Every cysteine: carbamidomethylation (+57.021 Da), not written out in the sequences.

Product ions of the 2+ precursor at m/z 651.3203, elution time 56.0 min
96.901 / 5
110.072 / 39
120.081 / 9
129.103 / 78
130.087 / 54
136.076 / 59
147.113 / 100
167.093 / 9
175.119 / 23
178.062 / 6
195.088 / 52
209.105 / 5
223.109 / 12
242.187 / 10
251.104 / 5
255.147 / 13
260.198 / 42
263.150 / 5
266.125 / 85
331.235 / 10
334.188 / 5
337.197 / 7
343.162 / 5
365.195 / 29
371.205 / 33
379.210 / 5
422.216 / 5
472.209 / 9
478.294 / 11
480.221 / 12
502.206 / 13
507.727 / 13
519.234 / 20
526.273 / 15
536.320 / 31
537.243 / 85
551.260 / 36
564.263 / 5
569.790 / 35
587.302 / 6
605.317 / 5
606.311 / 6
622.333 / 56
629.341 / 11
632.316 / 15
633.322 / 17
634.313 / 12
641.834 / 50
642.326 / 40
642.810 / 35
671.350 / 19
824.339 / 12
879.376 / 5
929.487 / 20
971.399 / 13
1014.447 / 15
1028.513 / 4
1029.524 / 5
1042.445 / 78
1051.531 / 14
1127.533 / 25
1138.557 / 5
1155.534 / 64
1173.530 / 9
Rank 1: YSCQREFALK
Chance of being right: 99%
Modifications: only the fixed ones
Elemental formula: C57H88N16O17S
Theoretical neutral mass: 1300.6234 Da
Precursor mass error: +2.0 ppm
Matched intensity: 45%
Cleavages seen: 6 of 9
Labelled peaks:
96.901 / 5 ?
110.072 / 39 ?
120.081 / 9 imm(F)
129.103 / 78 y1-18
130.087 / 54 y1-17
136.076 / 59 imm(Y)
147.113 / 100 y1
167.093 / 9 ?
175.119 / 23 ?
178.062 / 6 ?
195.088 / 52 ?
209.105 / 5 ?
223.109 / 12 a2
242.187 / 10 y2-18
251.104 / 5 b2
255.147 / 13 ?
260.198 / 42 y2
263.150 / 5 ?
266.125 / 85 ?
331.235 / 10 y3
334.188 / 5 ?
337.197 / 7 ?
343.162 / 5 ?
365.195 / 29 ?
371.205 / 33 ?
379.210 / 5 ?
422.216 / 5 ?
472.209 / 9 ?
478.294 / 11 ?
480.221 / 12 ?
502.206 / 13 ?
507.727 / 13 ?
519.234 / 20 ?
526.273 / 15 y8^2
536.320 / 31 ?
537.243 / 85 ?
551.260 / 36 ?
564.263 / 5 ?
569.790 / 35 y9^2
587.302 / 6 ?
605.317 / 5 ?
606.311 / 6 ?
622.333 / 56 ?
629.341 / 11 ?
632.316 / 15 ?
633.322 / 17 ?
634.313 / 12 ?
641.834 / 50 ?
642.326 / 40 ?
642.810 / 35 p-17^2
671.350 / 19 ?
824.339 / 12 b6
879.376 / 5 ?
929.487 / 20 ?
971.399 / 13 b7
1014.447 / 15 a8
1028.513 / 4 ?
1029.524 / 5 ?
1042.445 / 78 b8
1051.531 / 14 y8
1127.533 / 25 a9
1138.557 / 5 ?
1155.534 / 64 b9
1173.530 / 9 ?

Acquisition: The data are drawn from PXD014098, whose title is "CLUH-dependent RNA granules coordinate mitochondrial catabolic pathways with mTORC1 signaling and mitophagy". Sample: Mus musculus. Conditions of this sample: material: primary hepatocytes; genotype: liver-specific Cluh knockout. Proteins were subjected to digestion with trypsin. Acquired on Q Exactive with HCD.